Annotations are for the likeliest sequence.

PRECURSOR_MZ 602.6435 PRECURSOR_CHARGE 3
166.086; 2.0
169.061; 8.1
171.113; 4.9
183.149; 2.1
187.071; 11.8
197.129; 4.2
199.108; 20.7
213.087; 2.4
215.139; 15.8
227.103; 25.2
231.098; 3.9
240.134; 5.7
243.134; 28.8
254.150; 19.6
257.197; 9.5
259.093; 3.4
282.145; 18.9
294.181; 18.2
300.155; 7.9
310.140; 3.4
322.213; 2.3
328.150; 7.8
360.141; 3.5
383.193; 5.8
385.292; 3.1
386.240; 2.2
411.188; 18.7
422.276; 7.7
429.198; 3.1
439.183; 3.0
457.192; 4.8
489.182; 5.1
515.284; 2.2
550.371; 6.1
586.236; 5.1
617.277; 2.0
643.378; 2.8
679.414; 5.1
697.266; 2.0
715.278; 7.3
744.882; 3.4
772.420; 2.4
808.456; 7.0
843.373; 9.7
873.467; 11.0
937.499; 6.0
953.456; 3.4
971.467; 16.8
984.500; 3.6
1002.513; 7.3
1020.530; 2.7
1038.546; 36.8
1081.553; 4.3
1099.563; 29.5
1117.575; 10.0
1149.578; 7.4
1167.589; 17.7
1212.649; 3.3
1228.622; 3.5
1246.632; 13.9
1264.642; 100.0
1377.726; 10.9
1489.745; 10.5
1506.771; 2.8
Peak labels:
166.086,y1
294.181,y2
422.276,y3
550.371,y4
679.414,y5
808.456,y6
937.499,y7
1038.546,y8
1167.589,y9
1264.642,y10
1377.726,y11
1506.771,y12
187.071,b2
300.155,b3
429.198,b4
1020.530,y8-H2O
1149.578,y9-H2O
1246.632,y10-H2O
1489.745,y12-NH3
744.882,y12-H2O++
169.061,b2-H2O
282.145,b3-H2O
411.188,b4-H2O
171.113,internal GL
199.108,internal PE-CO
213.087,internal ET-H2O
215.139,internal LE-CO
227.103,internal PE
231.098,internal ET
243.134,internal LE
257.197,internal KK
259.093,internal EE
310.140,internal PET-H2O
328.150,internal PET
360.141,internal ETE
385.292,internal KKK
386.240,internal EKK
457.192,internal PETE
489.182,internal ETEE
515.284,internal EEKK
586.236,internal PETEE
715.278,internal PETEEE
Call: EGLELPETEEEKKKF - 99%
Elemental formula: C80H128N18O29 | Error: -0.4 ppm | Bond coverage: 13 of 14 | From protein: Heat shock protein 90 (hsp-90, Q18688) | Protein positions: 517-531 | Measured neutral mass: 1804.909 Da | Termini: one end was not made by the enzyme

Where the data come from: Species sampled: Caenorhabditis elegans. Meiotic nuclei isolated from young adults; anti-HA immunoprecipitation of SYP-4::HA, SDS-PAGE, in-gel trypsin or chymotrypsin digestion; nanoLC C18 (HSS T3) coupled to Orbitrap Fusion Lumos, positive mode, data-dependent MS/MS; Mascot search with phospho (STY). The sample: strain: syp-4::ha(ie29); gfp::cosa-1(meIs8); genotype: HA-tagged SYP-4, GFP-tagged COSA-1; material: meiotic nuclei from germline; time: young adult (48 hours after L1); medium: peptone-enriched nematode growth medium with E. coli OP50; treatment: bait: anti-HA antibody (SYP-4::HA); extract: anti-HA immunoprecipitation, in-gel digestion. Cleaved with chymotrypsin.